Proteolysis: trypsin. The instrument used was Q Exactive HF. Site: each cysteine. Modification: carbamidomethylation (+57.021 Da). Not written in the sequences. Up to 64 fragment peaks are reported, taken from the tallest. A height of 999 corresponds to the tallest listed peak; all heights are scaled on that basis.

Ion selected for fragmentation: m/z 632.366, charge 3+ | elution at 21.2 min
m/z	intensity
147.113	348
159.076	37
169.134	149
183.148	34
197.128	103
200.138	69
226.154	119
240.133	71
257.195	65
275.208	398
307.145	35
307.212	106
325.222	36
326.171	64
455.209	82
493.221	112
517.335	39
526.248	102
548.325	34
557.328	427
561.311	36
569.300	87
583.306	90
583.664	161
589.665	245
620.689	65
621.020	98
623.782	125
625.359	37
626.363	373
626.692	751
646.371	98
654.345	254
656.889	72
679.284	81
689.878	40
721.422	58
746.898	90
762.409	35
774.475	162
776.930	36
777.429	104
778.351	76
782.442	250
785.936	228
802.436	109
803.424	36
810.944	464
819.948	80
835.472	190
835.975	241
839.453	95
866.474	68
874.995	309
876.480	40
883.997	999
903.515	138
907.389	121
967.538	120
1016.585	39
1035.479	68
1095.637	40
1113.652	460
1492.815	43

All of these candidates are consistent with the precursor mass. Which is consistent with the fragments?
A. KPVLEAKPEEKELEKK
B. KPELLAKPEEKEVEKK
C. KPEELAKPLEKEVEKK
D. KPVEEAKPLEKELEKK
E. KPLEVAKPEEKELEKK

KPVEEAKPLEKELEKK (D). Ion types: b and y; matched: 16 for A, 7 for B, 7 for C, 24 for D and 14 for E.

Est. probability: 0.99
Ions assigned: 147.113 [y1]; 169.134 [int PV-CO]; 197.128 [int PV]; 200.138 [int AK]; 226.154 [b2]; 257.195 [y2-H2O]; 275.208 [y2]; 307.212 [b3-H2O]; 325.222 [b3]; 326.171 [int PVE]; 455.209 [int PVEE]; 517.335 [y4]; 526.248 [int PVEEA]; 548.325 [y9-H2O^2]; 557.328 [y9^2]; 561.311 [b10^2]; 583.306 [b5]; 589.665 [y15^3]; 625.359 [b11^2]; 626.363 [prec-H2O^3]; 626.692 [prec-NH3^3]; 646.371 [y5]; 654.345 [b6]; 656.889 [y11^2]; 689.878 [b12^2]; 721.422 [y12^2]; 774.475 [y6]; 776.930 [y13-H2O^2]; 777.429 [y13-NH3^2]; 782.442 [b7]; 785.936 [y13^2]; 802.436 [b14-NH3^2]; 810.944 [b14^2]; 835.472 [y14^2]; 835.975 [y14^2 iso1]; 866.474 [b15-NH3^2]; 874.995 [b15^2]; 883.997 [y15^2]; 903.515 [y7]; 1016.585 [y8]; 1095.637 [y9-H2O]; 1113.652 [y9]